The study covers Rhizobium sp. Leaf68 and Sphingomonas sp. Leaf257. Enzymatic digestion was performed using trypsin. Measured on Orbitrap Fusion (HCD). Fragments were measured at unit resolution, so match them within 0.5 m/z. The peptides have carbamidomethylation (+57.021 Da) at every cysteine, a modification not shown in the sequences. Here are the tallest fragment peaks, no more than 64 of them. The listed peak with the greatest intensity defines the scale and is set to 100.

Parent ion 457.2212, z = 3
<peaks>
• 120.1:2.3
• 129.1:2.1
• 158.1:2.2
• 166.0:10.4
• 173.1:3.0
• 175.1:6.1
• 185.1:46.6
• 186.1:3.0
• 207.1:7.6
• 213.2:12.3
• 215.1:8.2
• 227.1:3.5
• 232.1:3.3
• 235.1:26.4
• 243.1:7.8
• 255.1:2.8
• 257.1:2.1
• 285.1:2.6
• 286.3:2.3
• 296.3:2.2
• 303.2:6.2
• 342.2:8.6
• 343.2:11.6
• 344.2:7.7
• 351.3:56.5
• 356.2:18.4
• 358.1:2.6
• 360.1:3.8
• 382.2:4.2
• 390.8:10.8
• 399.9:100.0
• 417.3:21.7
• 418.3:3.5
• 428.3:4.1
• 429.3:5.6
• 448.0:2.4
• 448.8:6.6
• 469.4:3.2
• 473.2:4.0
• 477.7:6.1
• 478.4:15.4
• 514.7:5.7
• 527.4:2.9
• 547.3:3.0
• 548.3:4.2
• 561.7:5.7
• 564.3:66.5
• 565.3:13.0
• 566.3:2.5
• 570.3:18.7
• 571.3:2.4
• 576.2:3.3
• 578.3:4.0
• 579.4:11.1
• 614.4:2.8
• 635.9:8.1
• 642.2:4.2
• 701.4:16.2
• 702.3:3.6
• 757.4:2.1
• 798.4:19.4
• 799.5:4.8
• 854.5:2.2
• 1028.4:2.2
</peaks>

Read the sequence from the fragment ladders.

Precursor (3+) at m/z 457.2212: neutral mass 1368.642 Da.

The y-ion series, read from the C-terminus, with a start of 19.018 (water plus a proton):
y1 175.1: +156.1 = R
y2 232.1: +57.0 = G
y3 303.2: +71.1 = A
y4 417.3: +114.1 = N
y5 564.3: +147.0 = F
y6 701.4: +137.1 = H
y7 798.4: +97.0 = P
y9 1028.4: +230.0 = a gap (could be D + D, or E + T, or M + V, in either order)
Gap from the last y ion to MH+: 341.2 = residues not identified by this step

The b ions, taken from the N-terminus, build up from a proton (1.007):
b2 213.2: +212.2 = a gap (could be D + P, or L/I + V, in either order)
b3 342.2: +129.0 = E

Result: {212.2}E{230.0}PHFNAGR, incomplete where a mass is shown.

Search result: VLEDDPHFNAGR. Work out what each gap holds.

VL weighs 212.152, for the gap of 212.2.
DD weighs 230.054, for the gap of 230.0.
Peptide mass: 1368.642 Da (calculated).

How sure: 99%
Fragment matches: {"120.1": "imm(F)", "158.1": "y(1)-17", "175.1": "y(1)", "185.1": "a(2)", "213.2": "b(2)", "215.1": "y(2)-17", "232.1": "y(2)", "285.1": "y(3)-18", "303.2": "y(3)", "342.2": "b(3)", "351.3": "y(6)(2+)", "399.9": "y(7)(2+)", "417.3": "y(4)", "418.3": "y(4)+i", "429.3": "a(4)", "514.7": "y(9)(2+)", "547.3": "y(5)-17", "564.3": "y(5)", "565.3": "y(5)+i", "579.4": "y(10)(2+)", "635.9": "y(11)(2+)", "701.4": "y(6)", "702.3": "y(6)+i", "798.4": "y(7)", "799.5": "y(7)+i", "1028.4": "y(9)"}